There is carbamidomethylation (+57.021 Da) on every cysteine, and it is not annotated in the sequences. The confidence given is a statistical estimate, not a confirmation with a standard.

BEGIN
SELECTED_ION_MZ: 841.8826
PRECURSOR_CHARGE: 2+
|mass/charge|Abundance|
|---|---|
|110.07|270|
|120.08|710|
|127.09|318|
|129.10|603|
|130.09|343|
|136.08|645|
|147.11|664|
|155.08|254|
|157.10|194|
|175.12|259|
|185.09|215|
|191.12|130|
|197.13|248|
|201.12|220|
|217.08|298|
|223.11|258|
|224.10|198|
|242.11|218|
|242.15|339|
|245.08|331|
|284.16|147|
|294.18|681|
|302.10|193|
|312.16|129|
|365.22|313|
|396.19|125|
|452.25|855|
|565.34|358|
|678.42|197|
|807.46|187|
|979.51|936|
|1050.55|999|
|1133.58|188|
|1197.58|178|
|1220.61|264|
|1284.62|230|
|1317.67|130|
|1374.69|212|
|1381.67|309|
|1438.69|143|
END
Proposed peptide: DEGPSM(ox)AGDELLSAFK
Chance of being right: 0.99
Chemical formula: C71H111N17O28S
Calculated mass: 1681.7505 Da
Share of listed intensity explained: 81%
Protein's organism: Spodoptera frugiperda
Precursor neutral mass: 1681.751 Da
Annotated peaks:
F immonium	120.08
internal-GP-28	127.09
y1-18	129.10
y1-17	130.09
y1	147.11
internal-GP	155.08
internal-PS-28	157.10
internal-PS	185.09
internal-LS	201.12
a2	217.08
internal-GPS-18	224.10
internal-GPS	242.11
b2	245.08
y2	294.18
b3	302.10
y3	365.22
y4	452.25
y5	565.34
y6	678.42
y7	807.46
y9	979.51
y10	1050.55
y11-64	1133.58
y11	1197.58
y12-64	1220.61
y12	1284.62
y13-64	1317.67
y14-64	1374.69
y13	1381.67
y14	1438.69

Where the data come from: Species in the dataset: Spodoptera frugiperda and Trichoplusia ni. Cell pellets lysed by sonication in RapiGest, reduced/alkylated, TCA precipitated, LysC/trypsin digested, HLB desalted, offline high-pH RP fractionation into 10 pooled fractions; nanoLC-MS/MS DDA HCD on Orbitrap Fusion Lumos. The sample: strain: Sf21; material: cells; extract: tryptic peptides, high pH reversed-phase prefractionated; method: MaxQuant Andromeda peak list, HCD FTMS. The protease here was trypsin. Processing: isotope clusters collapsed and converted to charge 1; other peaks left as measured.